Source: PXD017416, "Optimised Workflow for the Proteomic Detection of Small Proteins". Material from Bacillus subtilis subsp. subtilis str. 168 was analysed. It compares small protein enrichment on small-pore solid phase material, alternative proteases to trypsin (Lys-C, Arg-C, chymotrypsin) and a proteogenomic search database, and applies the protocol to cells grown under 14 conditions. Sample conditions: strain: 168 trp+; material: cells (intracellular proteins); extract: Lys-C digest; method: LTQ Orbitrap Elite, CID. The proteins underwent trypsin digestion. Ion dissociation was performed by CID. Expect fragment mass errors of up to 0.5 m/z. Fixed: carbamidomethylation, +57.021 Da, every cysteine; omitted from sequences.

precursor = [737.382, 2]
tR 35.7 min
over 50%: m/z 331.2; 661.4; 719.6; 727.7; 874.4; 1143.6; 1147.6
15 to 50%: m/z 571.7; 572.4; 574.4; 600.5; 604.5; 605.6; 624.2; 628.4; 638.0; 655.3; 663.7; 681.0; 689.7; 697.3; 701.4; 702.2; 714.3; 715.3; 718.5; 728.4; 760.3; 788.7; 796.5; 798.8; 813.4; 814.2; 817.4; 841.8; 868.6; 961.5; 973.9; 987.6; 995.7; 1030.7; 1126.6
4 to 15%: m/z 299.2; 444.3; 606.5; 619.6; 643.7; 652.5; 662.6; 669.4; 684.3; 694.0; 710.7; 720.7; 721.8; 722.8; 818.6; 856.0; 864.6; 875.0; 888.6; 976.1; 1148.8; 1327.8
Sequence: LGGVCLNVGCIPSK
Confidence: almost certain, 99%
PTMs: only the fixed ones | Elemental formula: C62H108N18O19S2 | Intensity explained: 49% | Bonds covered: 9 of 13 | Protein: Dihydrolipoyl dehydrogenase (pdhD, P21880) | Specificity: one end was not made by the enzyme | Residues whose order the peaks leave open: G3-V4, G9-C10, P12-K14
Peak identities: a4 299.2, y3 331.2, y4 444.3, a6 572.4, y10²⁺ 574.4, y12²⁺ 652.5, y6 661.4, y13²⁺ 681.0, b7-NH3 697.3, b7 714.3, precursor-H2O²⁺ 728.4, y7 760.3, b8-NH3 796.5, b8 813.4, y8 874.4, y9 987.6, b11-NH3 1126.6, b11 1143.6, y10 1147.6, y10+i 1148.8